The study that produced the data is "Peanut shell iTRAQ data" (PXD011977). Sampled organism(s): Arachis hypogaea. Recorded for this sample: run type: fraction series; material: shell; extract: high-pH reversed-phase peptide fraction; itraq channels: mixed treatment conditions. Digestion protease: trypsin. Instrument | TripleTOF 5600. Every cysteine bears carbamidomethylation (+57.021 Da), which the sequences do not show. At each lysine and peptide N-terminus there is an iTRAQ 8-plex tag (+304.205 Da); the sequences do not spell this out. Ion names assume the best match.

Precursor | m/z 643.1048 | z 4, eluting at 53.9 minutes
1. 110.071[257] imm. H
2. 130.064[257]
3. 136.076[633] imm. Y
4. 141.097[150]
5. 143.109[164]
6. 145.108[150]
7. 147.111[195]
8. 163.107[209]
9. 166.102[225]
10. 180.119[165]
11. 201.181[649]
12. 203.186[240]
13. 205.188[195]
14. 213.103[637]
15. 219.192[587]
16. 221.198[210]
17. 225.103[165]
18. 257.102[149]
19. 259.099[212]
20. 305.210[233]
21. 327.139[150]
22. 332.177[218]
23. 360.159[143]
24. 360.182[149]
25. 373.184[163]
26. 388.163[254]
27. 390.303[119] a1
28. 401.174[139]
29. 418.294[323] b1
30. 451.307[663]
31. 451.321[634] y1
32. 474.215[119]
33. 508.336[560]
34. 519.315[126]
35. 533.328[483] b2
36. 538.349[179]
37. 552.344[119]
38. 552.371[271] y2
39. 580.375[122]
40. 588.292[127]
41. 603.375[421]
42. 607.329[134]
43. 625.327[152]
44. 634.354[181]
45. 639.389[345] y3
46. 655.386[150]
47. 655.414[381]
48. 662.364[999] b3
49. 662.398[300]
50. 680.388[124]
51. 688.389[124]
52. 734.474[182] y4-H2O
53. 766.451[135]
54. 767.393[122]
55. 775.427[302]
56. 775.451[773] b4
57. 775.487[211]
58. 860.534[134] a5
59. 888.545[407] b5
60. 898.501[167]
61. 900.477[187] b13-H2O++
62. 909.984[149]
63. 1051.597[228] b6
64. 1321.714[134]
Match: LDELIYVESHLSNLSTK (secure, 99%)
Elemental formula: C101[13C]14H189N27[15N]2O36; Cleavages seen: 9 of 16; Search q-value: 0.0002; Protein match: Phosphoribulokinase (Ahy_Scaffold1g107368, A0A444WVJ5); Species: Arachis hypogaea